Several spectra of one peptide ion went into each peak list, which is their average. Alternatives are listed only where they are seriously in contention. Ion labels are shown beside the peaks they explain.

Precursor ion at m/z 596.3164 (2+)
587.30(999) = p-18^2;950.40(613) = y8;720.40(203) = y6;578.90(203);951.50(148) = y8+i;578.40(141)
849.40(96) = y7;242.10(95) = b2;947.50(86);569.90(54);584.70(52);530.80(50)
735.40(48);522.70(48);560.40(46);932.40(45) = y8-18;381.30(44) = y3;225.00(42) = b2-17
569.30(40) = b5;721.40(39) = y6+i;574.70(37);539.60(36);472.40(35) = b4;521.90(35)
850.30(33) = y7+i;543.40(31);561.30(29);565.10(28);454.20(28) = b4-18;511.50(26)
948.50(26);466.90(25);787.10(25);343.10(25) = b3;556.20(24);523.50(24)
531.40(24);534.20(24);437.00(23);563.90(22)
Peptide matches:
1. IQTEPLEFSK | firm
Share of listed intensity explained: 68%; Bonds covered: 5 of 9; Protein match: Large ribosomal subunit protein uL1m (mrpl1, Q9P6M9); Position in protein: 129-138; Residues whose order the peaks leave open: I1-Q2, L6-E7, F8-K10

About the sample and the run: The biological material was derived from Schizosaccharomyces pombe. Fragmentation technique: CID. Expect fragment mass errors of up to 0.5 m/z.